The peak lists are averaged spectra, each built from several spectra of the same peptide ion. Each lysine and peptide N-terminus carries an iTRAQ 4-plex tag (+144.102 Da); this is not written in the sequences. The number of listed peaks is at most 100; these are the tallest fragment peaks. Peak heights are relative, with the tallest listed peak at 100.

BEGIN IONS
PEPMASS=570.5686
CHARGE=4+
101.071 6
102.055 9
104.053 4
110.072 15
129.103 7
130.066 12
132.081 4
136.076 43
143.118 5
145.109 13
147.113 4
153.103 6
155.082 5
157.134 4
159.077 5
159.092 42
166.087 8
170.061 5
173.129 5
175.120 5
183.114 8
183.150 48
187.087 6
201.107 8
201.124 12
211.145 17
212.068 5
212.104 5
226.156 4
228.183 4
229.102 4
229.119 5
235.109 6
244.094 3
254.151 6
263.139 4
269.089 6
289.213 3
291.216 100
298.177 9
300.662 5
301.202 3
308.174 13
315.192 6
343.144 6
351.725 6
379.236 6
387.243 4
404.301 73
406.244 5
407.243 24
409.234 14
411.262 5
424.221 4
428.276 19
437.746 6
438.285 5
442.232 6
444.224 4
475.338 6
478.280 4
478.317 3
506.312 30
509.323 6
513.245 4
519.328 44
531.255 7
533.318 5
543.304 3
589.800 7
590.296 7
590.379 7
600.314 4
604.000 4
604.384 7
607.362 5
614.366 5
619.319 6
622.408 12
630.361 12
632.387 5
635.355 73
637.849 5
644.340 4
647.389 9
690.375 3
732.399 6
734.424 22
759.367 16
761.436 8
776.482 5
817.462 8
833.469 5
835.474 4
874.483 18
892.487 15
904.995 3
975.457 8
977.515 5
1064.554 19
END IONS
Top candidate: YVVEVTGLPISGSWQDLK (0.99)
Formula: C100[13C]6H167N23[15N]2O30
Calculated monoisotopic mass: 2278.2453 Da
Matched intensity: 66%
Bond coverage: 15 of 17
Order not fixed by the main ion series: P9-I10, G12-S13
Fragment matches: y1 at 291.216, y2 at 404.301, b4 at 635.355, internal LP-CO at 183.150, y3 at 519.328, immonium Y at 136.076, immonium W at 159.092, b3 at 506.312, b2 at 407.243, b5 at 734.424, y8 at 1064.554, b7-H2O at 874.483, internal LP at 211.145, b7 at 892.487, tag ion at 145.109, b1 at 308.174, y4-NH3 at 630.361, internal VT at 201.124, y4 at 647.389, internal PIS at 298.177, immonium E at 102.055, b6-H2O at 817.462, internal VT-H2O at 183.114, internal PISGS at 442.232, immonium Q at 101.071, y4-H2O++ at 315.192, y5 at 833.469, a4 at 607.362, internal LPIS at 411.262, internal VE at 229.119, internal VT-CO at 173.129, y10++ at 637.849, internal TG at 159.077, y7 at 977.515, b6 at 835.474, internal QD at 244.094, a3 at 478.317

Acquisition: Organism of origin: Plasmodium falciparum. Precursor fragmentation: HCD.